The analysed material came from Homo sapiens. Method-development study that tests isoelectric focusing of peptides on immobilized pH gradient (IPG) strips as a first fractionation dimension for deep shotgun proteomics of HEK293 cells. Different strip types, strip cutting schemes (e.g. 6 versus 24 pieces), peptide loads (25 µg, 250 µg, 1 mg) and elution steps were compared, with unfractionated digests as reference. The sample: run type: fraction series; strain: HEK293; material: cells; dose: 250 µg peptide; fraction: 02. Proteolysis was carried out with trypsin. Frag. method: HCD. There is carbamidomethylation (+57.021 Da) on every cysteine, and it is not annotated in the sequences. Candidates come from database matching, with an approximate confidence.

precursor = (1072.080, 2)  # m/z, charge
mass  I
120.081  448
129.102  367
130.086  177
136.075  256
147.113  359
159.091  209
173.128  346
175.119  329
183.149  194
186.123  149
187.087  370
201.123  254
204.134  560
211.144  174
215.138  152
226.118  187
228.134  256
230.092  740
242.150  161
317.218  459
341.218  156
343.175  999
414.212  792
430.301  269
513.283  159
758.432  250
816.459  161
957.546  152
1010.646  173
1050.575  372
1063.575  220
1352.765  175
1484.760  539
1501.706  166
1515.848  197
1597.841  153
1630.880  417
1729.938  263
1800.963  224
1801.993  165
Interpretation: (carb)-WLAVDYENVRPDIVLLGK
Match confidence: very high, 99%
Formula: C99H155N25O28
Protein match: Ornithine aminotransferase, mitochondrial (OAT, P04181)
Explained peaks: 129.10 y1-H2O, 130.09 y1-NH3, 136.08 Imm-Y, 147.11 y1, 159.09 Imm-W, 186.12 y2-H2O, 204.13 y2, 230.09 b1, 317.22 y3, 343.18 b2, 414.21 b3, 430.30 y4, 513.28 b4, 758.43 y13++, 957.55 y17++, 1063.58 precursor-NH3++, 1501.71 b12, 1515.85 y13, 1630.88 y14, 1729.94 y15